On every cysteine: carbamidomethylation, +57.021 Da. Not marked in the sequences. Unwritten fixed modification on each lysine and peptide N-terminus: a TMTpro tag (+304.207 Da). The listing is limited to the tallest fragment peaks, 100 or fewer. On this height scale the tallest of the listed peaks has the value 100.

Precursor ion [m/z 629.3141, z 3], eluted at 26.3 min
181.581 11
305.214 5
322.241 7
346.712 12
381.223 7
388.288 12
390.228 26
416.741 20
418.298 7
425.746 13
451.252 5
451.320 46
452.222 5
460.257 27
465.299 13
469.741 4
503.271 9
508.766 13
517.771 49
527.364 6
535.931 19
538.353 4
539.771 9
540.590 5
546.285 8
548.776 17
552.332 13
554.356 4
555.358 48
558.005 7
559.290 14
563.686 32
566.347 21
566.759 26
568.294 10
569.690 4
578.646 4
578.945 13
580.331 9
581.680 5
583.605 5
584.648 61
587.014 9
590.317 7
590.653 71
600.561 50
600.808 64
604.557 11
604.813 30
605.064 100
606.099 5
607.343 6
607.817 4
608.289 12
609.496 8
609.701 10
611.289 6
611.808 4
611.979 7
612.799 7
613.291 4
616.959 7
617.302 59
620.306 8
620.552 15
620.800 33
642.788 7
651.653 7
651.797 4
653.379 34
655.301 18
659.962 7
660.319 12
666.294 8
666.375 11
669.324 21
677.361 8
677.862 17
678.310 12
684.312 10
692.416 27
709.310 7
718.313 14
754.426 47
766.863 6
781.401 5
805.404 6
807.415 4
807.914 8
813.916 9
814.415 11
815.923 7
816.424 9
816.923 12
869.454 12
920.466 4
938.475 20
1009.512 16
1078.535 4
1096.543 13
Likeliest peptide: LHHSAS[Phospho]DTSDK
Match confidence: 98%
Elemental formula: C64[13C]14H127N18[15N]4O29P
Theoretical neutral mass: 1884.9228 Da
Mass error: -1.2 ppm
Matched intensity: 40%
Bonds covered: 10 of 10
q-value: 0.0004
Source protein: Rho GTPase-activating protein 15 (Arhgap15, Q811M1)
Residues: 244-254
Order taken from the database: none
Explained peaks: 305.214 tag ion, 346.712 b(3)^2+, 381.223 b(4)-H2O^2+, 390.228 b(4)^2+, 416.741 b(5)-H2O^2+, 418.298 b(1), 425.746 b(5)^2+, 451.320 y(1), 460.257 b(6)-H3PO4^2+, 469.741 y(6)-H3PO4^2+, 517.771 b(7)-H3PO4^2+, 527.364 a(2), 548.776 y(8)-H3PO4^2+, 555.358 b(2), 566.347 y(2), 566.759 b(7)^2+, 568.294 b(8)-H3PO4^2+, 611.808 b(9)-H3PO4^2+, 617.302 y(9)-H3PO4^2+, 651.797 b(9)-H2O^2+, 653.379 y(3), 666.294 y(9)^2+, 669.324 b(10)-H3PO4^2+, 692.416 b(3), 709.310 b(10)-H2O^2+, 718.313 b(10)^2+, 754.426 y(4), 869.454 y(5), 938.475 y(6)-H3PO4, 1009.512 y(7)-H3PO4, 1096.543 y(8)-H3PO4

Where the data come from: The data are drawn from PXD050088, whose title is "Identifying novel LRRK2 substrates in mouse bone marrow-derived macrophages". Taxon: Mus musculus. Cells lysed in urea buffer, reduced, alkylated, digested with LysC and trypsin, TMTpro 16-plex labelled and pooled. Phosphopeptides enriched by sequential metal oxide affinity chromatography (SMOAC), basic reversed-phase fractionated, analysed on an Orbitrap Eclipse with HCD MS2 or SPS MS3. Sample details: material: bone marrow-derived macrophages. For digestion, trypsin was used. Recorded with CID fragmentation (instrument: Orbitrap Eclipse).